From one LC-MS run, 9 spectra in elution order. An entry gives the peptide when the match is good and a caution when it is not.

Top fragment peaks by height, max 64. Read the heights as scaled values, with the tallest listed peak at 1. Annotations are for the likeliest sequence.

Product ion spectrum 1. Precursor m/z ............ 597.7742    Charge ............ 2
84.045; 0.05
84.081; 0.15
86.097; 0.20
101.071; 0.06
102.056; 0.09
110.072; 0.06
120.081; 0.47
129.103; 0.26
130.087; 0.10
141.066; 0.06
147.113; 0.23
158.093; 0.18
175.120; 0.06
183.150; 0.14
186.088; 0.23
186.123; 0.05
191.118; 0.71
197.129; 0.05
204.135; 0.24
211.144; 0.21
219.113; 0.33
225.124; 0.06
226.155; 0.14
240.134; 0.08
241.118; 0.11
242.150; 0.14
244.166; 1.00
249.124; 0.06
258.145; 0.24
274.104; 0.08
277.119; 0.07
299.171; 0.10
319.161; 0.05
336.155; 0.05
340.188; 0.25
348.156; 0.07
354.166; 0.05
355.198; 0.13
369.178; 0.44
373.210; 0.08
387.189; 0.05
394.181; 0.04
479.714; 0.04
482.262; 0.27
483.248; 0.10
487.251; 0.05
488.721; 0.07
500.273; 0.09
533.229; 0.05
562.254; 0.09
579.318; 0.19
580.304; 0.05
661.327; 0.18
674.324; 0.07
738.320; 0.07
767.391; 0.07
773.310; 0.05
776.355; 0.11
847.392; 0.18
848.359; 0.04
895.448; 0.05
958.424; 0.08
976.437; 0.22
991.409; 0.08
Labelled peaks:
| m/z | ion |
|---|---|
| 147.113 | y1 +K |
| 204.135 | y2 +G |
| 319.161 | y3 +D |
| 661.327 | y6 +ARD |
| 776.355 | y7 +D |
| 847.392 | y8 +A |
| 976.437 | y9 +E |
| 488.721 | y9++ |
| 562.254 | y10++ +F |
| 219.113 | b2 +AF |
| 348.156 | b3 +E |
| 991.409 | b9 |
| 129.103 | y1-H2O |
| 130.087 | y1-NH3 |
| 186.123 | y2-H2O |
| 958.424 | y9-H2O |
| 479.714 | y9-H2O++ |
| 191.118 | a2 |
| 84.045 | Imm-E-H2O |
| 84.081 | Imm-K-NH3 |
| 102.056 | Imm-E |
| 120.081 | Imm-F |
Best candidate: AFEADARDDGK
ID confidence: confident, 99%
Next best: -
Monoisotopic mass: 1193.5313 Da
Precursor neutral mass: 1193.534 Da

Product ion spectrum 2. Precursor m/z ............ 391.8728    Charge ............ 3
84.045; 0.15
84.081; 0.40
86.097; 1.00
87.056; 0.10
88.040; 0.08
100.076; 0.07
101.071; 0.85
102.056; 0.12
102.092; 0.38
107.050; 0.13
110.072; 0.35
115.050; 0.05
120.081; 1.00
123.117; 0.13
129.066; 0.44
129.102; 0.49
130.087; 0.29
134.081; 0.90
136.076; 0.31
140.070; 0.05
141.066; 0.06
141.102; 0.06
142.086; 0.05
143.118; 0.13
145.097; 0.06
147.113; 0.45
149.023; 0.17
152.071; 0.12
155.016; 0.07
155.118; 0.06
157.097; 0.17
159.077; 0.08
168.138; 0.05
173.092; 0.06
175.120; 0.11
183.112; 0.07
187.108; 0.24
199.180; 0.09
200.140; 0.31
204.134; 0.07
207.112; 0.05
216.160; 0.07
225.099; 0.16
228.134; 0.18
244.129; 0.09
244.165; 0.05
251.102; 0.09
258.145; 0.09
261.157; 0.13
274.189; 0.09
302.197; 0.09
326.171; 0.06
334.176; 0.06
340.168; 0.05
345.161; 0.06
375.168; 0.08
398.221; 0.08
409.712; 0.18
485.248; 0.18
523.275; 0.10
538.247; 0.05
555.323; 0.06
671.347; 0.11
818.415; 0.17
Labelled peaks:
| m/z | ion |
|---|---|
| 147.113 | y1 +K |
| 261.157 | y2 +N |
| 485.248 | y4 +SH |
| 671.347 | y5 +K[Carboxymethyl] |
| 818.415 | y6 +F |
| 409.712 | y6++ |
| 523.275 | y9++ +GGI |
| 129.066 | b2 +GA |
| 129.102 | y1-H2O |
| 130.087 | y1-NH3 |
| 244.129 | y2-NH3 |
| 225.099 | b4-H2O |
| 101.071 | a2 |
| 115.050 | int GG |
| 228.134 | int GGI |
| 334.176 | int FK[Carboxymethyl] |
| 84.081 | Imm-K-NH3 |
| 86.097 | Imm-L/I |
| 87.056 | Imm-N |
| 110.072 | Imm-H |
| 120.081 | Imm-F |
Best candidate: GAGGIFK[Carboxymethyl]SHNK
ID confidence: leaning, 75%
Next best: anything else (doubtful, 25%)
Precursor neutral mass: 1172.597 Da

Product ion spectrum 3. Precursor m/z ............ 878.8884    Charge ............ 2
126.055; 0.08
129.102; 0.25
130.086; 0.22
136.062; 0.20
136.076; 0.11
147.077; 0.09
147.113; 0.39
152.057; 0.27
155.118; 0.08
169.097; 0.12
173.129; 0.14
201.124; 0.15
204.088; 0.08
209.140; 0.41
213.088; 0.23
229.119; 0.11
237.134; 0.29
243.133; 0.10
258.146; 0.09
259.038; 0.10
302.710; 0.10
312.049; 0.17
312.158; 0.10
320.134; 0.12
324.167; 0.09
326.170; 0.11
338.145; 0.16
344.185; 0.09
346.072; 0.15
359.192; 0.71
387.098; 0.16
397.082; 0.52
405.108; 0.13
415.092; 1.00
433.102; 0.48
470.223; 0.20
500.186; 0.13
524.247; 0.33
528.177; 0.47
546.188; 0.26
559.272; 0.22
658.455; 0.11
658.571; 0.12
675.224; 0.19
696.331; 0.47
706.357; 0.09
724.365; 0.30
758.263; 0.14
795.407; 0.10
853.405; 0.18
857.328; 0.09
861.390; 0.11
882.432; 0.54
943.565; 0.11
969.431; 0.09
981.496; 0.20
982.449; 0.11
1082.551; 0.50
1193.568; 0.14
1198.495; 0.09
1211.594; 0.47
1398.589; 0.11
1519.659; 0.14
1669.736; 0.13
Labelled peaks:
| m/z | ion |
|---|---|
| 147.113 | y1 +K |
| 359.192 | y3 +PD |
| 559.272 | y5 +AE |
| 696.331 | y6 +H |
| 795.407 | y7 +V |
| 882.432 | y8 +S |
| 981.496 | y9 +V |
| 1082.551 | y10 +T |
| 1211.594 | y11 +E |
| 706.357 | y13++ +SL |
| 259.038 | b2 +C[Pyro-carbamidomethyl]D |
| 346.072 | b3 +S |
| 433.102 | b4 +S |
| 546.188 | b5 +L |
| 675.224 | b6 +E |
| 1198.495 | b11 |
| 1398.589 | b13 +AE |
| 129.102 | y1-H2O |
| 130.086 | y1-NH3 |
| 470.223 | y4-H2O |
| 1193.568 | y11-H2O |
| 415.092 | b4-H2O |
| 528.177 | b5-H2O |
| 758.263 | b7-H2O |
| 857.328 | b8-H2O |
| 405.108 | a4 |
| 173.129 | int SL-CO |
| 201.124 | int SL |
| 209.140 | int VH-CO |
| 213.088 | int PD |
| 237.134 | int VH |
| 243.133 | int LE |
| 320.134 | int HAE-H2O |
| 324.167 | int SVH |
| 338.145 | int HAE |
Best candidate: C[Pyro-carbamidomethyl]DSSLETVSVHAEPDK
ID confidence: leaning, 75%
Next best: anything else (doubtful, 25%)
Precursor neutral mass: 1755.762 Da

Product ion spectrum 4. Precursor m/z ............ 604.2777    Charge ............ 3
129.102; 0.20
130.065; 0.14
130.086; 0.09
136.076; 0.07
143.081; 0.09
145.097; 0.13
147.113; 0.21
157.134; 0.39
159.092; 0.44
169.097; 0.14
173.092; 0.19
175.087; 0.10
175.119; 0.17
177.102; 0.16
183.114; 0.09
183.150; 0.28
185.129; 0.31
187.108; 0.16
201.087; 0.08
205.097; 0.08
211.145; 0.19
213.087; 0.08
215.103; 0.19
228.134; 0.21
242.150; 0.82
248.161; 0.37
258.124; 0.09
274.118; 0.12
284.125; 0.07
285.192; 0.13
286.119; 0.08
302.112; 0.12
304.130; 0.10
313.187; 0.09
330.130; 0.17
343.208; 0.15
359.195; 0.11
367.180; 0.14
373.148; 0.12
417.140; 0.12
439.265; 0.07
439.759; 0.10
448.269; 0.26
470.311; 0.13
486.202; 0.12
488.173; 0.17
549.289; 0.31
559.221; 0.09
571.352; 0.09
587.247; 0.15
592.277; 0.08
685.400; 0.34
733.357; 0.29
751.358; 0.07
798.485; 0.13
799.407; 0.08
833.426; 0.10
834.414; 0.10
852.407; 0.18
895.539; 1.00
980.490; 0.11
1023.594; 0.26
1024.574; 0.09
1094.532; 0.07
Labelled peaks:
| m/z | ion |
|---|---|
| 147.113 | y1 +K |
| 248.161 | y2 +T |
| 549.289 | y5 +TAE |
| 751.358 | y6 +W[Oxidation] |
| 852.407 | y7 +T |
| 215.103 | b2 +VD |
| 330.130 | b3 +D |
| 587.247 | b5 +WA |
| 129.102 | y1-H2O |
| 130.086 | y1-NH3 |
| 359.195 | y3-H2O |
| 733.357 | y6-H2O |
| 367.180 | y6-H2O++ |
| 187.108 | a2 |
| 373.148 | int DWA |
| 417.140 | int DDW |
| 159.092 | Imm-W |
Best candidate: VDDWAAETATW[Oxidation]TAETK
ID confidence: fairly confident, 90%
Next best: -
Monoisotopic mass: 1809.8057 Da
Precursor neutral mass: 1809.811 Da

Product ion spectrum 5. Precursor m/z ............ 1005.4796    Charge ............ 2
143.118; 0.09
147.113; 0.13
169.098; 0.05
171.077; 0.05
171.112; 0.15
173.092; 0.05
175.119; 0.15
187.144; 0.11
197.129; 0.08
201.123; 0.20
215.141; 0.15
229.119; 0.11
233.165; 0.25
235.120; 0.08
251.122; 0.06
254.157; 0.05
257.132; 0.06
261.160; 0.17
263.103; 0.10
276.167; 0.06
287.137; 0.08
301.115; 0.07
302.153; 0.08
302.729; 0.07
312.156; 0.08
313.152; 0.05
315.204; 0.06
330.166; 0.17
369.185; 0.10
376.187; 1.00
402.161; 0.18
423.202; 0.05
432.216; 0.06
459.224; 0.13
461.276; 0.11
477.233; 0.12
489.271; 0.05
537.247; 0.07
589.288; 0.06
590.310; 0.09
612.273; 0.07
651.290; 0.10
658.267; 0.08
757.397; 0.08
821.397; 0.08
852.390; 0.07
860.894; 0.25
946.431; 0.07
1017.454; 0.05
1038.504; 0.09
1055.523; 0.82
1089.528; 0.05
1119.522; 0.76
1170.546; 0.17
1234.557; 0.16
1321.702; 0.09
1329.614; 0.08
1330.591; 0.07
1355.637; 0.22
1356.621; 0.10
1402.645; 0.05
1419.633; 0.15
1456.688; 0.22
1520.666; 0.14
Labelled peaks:
| m/z | ion |
|---|---|
| 175.119 | y1 +R |
| 276.167 | y2 +T |
| 423.202 | y3 +M[Oxidation] |
| 537.247 | y4 +N |
| 651.290 | y5 +N |
| 821.397 | y7 +GL |
| 1119.522 | y10 +PSN |
| 1234.557 | y11 +D |
| 1419.633 | y13 +GQ |
| 1520.666 | y14 +T |
| 261.160 | b2 +LF |
| 376.187 | b3 +D |
| 489.271 | b4 +I |
| 1055.523 | y10-CH4SO |
| 1355.637 | y13-CH4SO |
| 1456.688 | y14-CH4SO |
| 757.397 | b7-H2O |
| 1170.546 | b11-H2O |
| 233.165 | a2 |
| 461.276 | a4 |
| 287.137 | int TGQ |
| 301.115 | int GQD |
| 312.156 | int DIT-H2O |
| 330.166 | int DIT |
| 402.161 | int TGQD |
| 477.233 | int FDIT |
Best candidate: LFDITGQDPSNGLNNM[Oxidation]TR picked at isotope +1
ID confidence: confident, 99%
Next best: -
Monoisotopic mass: 2007.9320 Da
Precursor neutral mass: 2008.945 Da (M+1 peak)

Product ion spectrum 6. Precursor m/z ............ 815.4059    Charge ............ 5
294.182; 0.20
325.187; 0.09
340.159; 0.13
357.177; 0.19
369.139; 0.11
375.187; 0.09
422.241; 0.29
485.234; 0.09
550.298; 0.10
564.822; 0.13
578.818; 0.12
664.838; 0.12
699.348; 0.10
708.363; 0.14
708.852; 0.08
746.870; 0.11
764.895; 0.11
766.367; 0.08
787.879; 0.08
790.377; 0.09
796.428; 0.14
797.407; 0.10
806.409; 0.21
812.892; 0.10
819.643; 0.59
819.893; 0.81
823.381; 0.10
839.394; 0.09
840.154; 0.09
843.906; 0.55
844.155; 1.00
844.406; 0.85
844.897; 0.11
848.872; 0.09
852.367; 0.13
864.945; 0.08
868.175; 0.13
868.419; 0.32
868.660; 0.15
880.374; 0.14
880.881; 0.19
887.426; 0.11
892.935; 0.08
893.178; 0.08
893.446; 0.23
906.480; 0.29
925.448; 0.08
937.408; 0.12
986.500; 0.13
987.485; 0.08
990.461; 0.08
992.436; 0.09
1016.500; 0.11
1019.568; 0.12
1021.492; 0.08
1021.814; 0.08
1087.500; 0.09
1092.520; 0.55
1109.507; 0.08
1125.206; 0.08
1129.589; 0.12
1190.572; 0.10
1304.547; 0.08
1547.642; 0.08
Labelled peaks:
| m/z | ion |
|---|---|
| 375.187 | y3 +QEV |
| 796.428 | y7 |
| 925.448 | y8 +E |
| 906.480 | b8 |
| 1019.568 | b9 +L |
| 578.818 | b10++ +H |
| 664.838 | b12++ +GD |
| 708.363 | b13++ +S |
| 764.895 | b14++ +I |
| 864.945 | b16++ +TV |
| 986.500 | b19++ +GAD |
| 1092.520 | b30+++ |
| 357.177 | y3-H2O |
| 485.234 | y4-H2O |
| 699.348 | b13-H2O++ |
| 806.409 | b15-H2O++ |
| 294.182 | int PPV |
| 325.187 | int PVQ |
| 422.241 | int PPVQ |
| 550.298 | int PPVQQ |
Best candidate: VDLGRLHDLHGDSITVGADGEKVDRPDDYEPPVQQEV picked at isotope +2
ID confidence: fairly confident, 90%
Next best: -
Monoisotopic mass: 4069.9617 Da
Precursor neutral mass: 4071.993 Da (M+2 peak)

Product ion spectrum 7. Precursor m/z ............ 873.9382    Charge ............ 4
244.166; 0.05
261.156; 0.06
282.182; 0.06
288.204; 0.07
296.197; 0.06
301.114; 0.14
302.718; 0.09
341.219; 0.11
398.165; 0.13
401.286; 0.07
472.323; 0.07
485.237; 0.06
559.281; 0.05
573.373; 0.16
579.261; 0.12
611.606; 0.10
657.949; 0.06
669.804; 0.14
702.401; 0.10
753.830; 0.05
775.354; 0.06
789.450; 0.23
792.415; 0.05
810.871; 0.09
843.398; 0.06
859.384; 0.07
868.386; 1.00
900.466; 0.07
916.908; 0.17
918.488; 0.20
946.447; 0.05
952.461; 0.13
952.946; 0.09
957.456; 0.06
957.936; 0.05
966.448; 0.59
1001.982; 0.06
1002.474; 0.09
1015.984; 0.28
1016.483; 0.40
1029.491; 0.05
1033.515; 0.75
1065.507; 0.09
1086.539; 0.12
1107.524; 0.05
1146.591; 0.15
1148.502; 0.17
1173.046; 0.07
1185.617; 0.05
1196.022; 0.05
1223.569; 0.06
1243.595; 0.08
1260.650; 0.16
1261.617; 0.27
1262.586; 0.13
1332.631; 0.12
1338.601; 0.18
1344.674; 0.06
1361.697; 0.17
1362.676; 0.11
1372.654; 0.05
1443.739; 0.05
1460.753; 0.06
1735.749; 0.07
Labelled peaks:
| m/z | ion |
|---|---|
| 288.204 | y2 +LR |
| 401.286 | y3 +L |
| 472.323 | y4 +A |
| 573.373 | y5 +T |
| 702.401 | y6 +E |
| 789.450 | y7 +S |
| 918.488 | y8 +E |
| 1033.515 | y9 +D |
| 1146.591 | y10 +I |
| 1260.650 | y11 +N |
| 1361.697 | y12 +T |
| 1460.753 | y13 +V |
| 900.466 | b8 |
| 1029.491 | b9 +E |
| 1086.539 | b10 +G |
| 1223.569 | b11 +H |
| 1338.601 | b12 +D |
| 669.804 | b12++ |
| 775.354 | b14++ +PN |
| 810.871 | b15++ +A |
| 1735.749 | b16 +D |
| 868.386 | b16++ |
| 579.261 | b16+++ |
| 916.908 | b17++ +P |
| 611.606 | b17+++ |
| 966.448 | b18++ +V |
| 1015.984 | b19++ +V |
| 1065.507 | b20++ +V |
| 1173.046 | b22++ +TN |
| 1016.483 | y9-NH3 |
| 1243.595 | y11-NH3 |
| 1344.674 | y12-NH3 |
| 1443.739 | y13-NH3 |
| 398.165 | b4-H2O |
| 859.384 | b16-H2O++ |
| 957.456 | b18-H2O++ |
| 957.936 | b18-NH3++ |
| 1107.524 | b21-NH3++ |
| 296.197 | int PVV |
| 301.114 | int NAD |
Best candidate: TQEGLRSQEGHDPNADPVVVTNIDESETALLR picked at isotope +2
ID confidence: confident, 99%
Next best: -
Monoisotopic mass: 3489.6972 Da
Precursor neutral mass: 3491.724 Da (M+2 peak)

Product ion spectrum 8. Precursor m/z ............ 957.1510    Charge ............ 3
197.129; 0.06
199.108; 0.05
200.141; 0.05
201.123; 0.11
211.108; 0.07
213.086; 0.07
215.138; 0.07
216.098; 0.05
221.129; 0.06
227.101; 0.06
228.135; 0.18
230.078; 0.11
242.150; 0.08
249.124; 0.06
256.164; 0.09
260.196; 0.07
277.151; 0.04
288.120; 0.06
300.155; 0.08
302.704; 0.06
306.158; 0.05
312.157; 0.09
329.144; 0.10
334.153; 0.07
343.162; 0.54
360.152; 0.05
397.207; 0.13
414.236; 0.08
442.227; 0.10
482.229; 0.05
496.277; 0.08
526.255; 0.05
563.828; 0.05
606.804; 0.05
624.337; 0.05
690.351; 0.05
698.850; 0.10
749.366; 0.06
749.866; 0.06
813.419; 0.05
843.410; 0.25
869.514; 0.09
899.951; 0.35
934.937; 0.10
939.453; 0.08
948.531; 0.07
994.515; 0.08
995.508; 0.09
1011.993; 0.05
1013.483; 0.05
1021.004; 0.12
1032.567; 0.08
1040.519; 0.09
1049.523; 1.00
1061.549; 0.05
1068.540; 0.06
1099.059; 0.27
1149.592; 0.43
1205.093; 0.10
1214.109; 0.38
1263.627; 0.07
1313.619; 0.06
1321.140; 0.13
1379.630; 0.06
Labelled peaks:
| m/z | ion |
|---|---|
| 606.804 | y11++ |
| 698.850 | y13++ +PS |
| 749.366 | y14++ +T |
| 843.410 | y16++ +ST |
| 899.951 | y17++ +I |
| 1021.004 | y19++ +EI |
| 1049.523 | y20++ +G |
| 1099.059 | y21++ +V |
| 1149.592 | y22++ +T |
| 1214.109 | y23++ +E |
| 1263.627 | y24++ +V |
| 1321.140 | y25++ +D |
| 228.135 | b2 +LN |
| 343.162 | b3 +D |
| 442.227 | b4 +V |
| 1379.630 | y13-NH3 |
| 1011.993 | y19-H2O++ |
| 1040.519 | y20-H2O++ |
| 1205.093 | y23-H2O++ |
| 211.108 | b2-NH3 |
| 939.453 | b9-H2O |
| 200.141 | a2 |
| 414.236 | a4 |
| 199.108 | int TP |
| 201.123 | int TV |
| 230.078 | int ND |
| 300.155 | int GEI |
| 329.144 | int NDV |
| 749.866 | y14++ 13C |
Best candidate: LNDVETVGEIISTTPSTSSVESSGFRR picked at isotope +1
ID confidence: fairly confident, 90%
Next best: -
Monoisotopic mass: 2867.4149 Da
Precursor neutral mass: 2868.431 Da (M+1 peak)

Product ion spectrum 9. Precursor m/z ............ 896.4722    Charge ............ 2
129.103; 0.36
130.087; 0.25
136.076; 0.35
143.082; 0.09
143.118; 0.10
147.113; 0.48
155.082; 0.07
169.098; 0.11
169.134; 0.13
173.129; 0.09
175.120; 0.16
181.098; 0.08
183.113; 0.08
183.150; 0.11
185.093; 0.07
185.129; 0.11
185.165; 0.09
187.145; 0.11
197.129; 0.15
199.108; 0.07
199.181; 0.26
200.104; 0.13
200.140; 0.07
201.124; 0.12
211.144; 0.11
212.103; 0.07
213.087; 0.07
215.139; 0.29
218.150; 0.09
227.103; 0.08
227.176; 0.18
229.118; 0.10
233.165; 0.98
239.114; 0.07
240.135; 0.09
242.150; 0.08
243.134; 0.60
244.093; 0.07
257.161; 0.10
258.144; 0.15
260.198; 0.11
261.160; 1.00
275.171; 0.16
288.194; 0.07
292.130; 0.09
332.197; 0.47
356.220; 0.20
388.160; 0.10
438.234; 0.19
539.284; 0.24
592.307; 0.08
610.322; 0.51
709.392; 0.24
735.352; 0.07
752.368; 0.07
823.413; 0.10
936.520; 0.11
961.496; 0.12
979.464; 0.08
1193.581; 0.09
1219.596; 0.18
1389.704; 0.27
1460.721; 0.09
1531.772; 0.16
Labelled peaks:
| m/z | ion |
|---|---|
| 147.113 | y1 +K |
| 275.171 | y2 +Q |
| 438.234 | y3 +Y |
| 539.284 | y4 +T |
| 610.322 | y5 +A |
| 709.392 | y6 +V |
| 936.520 | y8 +NL |
| 1219.596 | y11 +N[Ammonia-loss]AD |
| 1389.704 | y13 +GL |
| 1460.721 | y14 +A |
| 1531.772 | y15 +A |
| 261.160 | b2 +FL |
| 332.197 | b3 +A |
| 129.103 | y1-H2O |
| 130.087 | y1-NH3 |
| 257.161 | y2-H2O |
| 258.144 | y2-NH3 |
| 592.307 | y5-H2O |
| 233.165 | a2 |
| 143.082 | int AA |
| 185.129 | int LA |
| 200.104 | int AAG |
| 242.150 | int AGL |
| 292.130 | int YQ |
| 136.076 | Imm-Y |
Best candidate: FLAAGLN[Ammonia-loss]ADNLVATYQK
ID confidence: leaning, 65%
Next best: FLAAGLNADN[Ammonia-loss]LVATYQK (doubtful, 5%); anything else (doubtful, 30%)
Precursor neutral mass: 1790.930 Da

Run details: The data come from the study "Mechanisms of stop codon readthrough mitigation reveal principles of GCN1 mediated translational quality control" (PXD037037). The study covers Caenorhabditis elegans and Homo sapiens. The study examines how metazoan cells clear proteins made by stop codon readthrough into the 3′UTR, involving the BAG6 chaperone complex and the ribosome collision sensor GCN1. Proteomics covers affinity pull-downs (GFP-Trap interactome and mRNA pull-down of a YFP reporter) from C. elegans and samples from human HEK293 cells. The protease used was trypsin. Acquisition details: instrument Q Exactive HF, fragmentation HCD.